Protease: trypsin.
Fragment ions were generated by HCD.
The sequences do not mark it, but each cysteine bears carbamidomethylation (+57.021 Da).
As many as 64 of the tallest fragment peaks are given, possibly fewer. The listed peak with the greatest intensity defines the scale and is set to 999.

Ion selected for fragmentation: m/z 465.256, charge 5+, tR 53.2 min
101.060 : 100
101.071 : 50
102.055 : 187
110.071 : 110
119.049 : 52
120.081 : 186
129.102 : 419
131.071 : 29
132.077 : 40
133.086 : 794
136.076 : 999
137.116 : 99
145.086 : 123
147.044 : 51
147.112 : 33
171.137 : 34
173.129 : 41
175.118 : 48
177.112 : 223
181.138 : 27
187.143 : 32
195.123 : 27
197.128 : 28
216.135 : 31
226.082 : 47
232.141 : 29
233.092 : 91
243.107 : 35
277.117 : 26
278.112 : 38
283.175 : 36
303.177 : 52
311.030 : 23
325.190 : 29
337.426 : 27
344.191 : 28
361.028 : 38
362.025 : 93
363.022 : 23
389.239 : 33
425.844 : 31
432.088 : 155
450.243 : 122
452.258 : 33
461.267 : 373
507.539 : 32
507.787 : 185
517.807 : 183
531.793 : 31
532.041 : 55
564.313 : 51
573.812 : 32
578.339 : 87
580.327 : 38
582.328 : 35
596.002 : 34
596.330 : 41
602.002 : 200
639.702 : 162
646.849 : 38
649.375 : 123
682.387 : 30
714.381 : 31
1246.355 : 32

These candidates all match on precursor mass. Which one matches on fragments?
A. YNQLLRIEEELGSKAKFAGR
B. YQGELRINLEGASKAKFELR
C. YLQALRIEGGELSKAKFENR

YNQLLRIEEELGSKAKFAGR, option A.

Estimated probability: 0.99
Peaks accounted for: imm. Y = 136.076, y9++ = 461.267, y16+++ = 602.002, imm. E = 102.055, imm. F = 120.081, y10++ = 517.807, y17+++ = 639.702, y6 = 649.375, y4 = 450.243, y5 = 578.339, y3 = 303.177, y15+++ = 564.313, imm. Q = 101.071, y1 = 175.118, y12++ = 646.849, b2 = 278.112, int(NQ) = 243.107, y11++ = 582.328, y7++ = 389.239, y9-H2O++ = 452.258, y11-NH3++ = 573.812, int(SK) = 216.135, y18+++ = 682.387, y6++ = 325.190, y2 = 232.141, int(GSKA) = 344.191